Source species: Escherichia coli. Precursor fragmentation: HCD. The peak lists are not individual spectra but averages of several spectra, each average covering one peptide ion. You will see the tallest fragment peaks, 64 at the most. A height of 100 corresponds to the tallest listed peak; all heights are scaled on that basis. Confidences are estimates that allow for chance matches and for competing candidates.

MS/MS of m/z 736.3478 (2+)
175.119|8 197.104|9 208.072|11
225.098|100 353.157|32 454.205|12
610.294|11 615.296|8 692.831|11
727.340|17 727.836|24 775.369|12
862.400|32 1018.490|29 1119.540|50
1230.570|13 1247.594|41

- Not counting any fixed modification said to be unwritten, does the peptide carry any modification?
  No, none.

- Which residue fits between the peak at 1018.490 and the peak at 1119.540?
  Here the gap is 101.050, a match for threonine (T) with its residue mass of 101.048.

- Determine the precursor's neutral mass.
  Applying (m/z − 1.00728) × 2 yields 1470.681 Da.

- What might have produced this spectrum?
  SHQTGVSGENNSVR (99%)

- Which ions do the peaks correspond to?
  - b2+, 225.098
- y11+, 1119.540
- y12+, 1247.594
- b3+, 353.157
- y8+, 862.400
- y10+, 1018.490
- prec-NH3++, 727.836
- prec-H2O++, 727.340
- y12-NH3+, 1230.570
- y7+, 775.369
- b4+, 454.205
- b6+, 610.294
- y13++, 692.831
- a2+, 197.104
- y1+, 175.119
- y12-H2O++, 615.296

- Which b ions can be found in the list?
  b2, b3, b4 and b6.